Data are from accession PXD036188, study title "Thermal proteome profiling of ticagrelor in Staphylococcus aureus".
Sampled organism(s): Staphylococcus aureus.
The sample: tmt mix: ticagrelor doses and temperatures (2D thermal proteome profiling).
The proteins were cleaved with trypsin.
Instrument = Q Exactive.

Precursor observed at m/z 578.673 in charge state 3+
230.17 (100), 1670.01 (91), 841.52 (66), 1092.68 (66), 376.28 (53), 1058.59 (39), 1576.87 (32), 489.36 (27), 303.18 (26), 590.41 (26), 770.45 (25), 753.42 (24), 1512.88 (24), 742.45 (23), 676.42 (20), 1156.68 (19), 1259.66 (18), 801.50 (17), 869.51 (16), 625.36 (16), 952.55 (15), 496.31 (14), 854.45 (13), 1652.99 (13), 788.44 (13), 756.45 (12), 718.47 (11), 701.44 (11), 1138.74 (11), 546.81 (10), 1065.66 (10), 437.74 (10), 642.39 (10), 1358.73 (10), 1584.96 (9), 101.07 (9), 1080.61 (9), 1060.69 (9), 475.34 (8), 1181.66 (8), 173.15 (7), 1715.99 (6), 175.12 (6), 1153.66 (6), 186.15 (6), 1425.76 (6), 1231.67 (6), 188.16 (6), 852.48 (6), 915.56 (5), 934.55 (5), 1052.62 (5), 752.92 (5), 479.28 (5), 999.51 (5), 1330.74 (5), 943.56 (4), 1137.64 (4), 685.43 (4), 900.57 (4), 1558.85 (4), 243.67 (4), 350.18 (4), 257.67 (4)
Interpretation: (+229.16)-RQQQVM(+15.99)QTLK(+229.16) (0.99)
Mods: a TMT 6/10/11-plex tag on the N-terminus, oxidation on M6 and a TMT 6/10/11-plex tag on K10; Elemental formula: C68[13C]8H134N20[15N]2O21S; Monoisotopic mass: 1733.0024 Da; Matched intensity: 46%; Bonds covered: 8 of 9; Protein: Regulatory protein MsrR (msrR, Q931S1); Residues: 230-239
Fragment assignments:
| m/z | ion |
|---|---|
| 101.07 | imm Q |
| 230.17 | cleaved tag |
| 257.67 | b2^2 |
| 376.28 | y1 |
| 489.36 | y2 |
| 590.41 | y3 |
| 625.36 | b3-NH3 |
| 642.39 | b3 |
| 701.44 | y4-NH3 |
| 718.47 | y4 |
| 742.45 | a4 |
| 753.42 | b4-NH3 |
| 770.45 | b4 |
| 801.50 | y5-CH4SO |
| 841.52 | a5 |
| 852.48 | b5-NH3 |
| 869.51 | b5 |
| 900.57 | y6-CH4SO |
| 952.55 | b6-CH4SO |
| 1080.61 | b7-CH4SO |
| 1181.66 | b8-CH4SO |
| 1330.74 | y9-H2O |
| 1358.73 | b9 |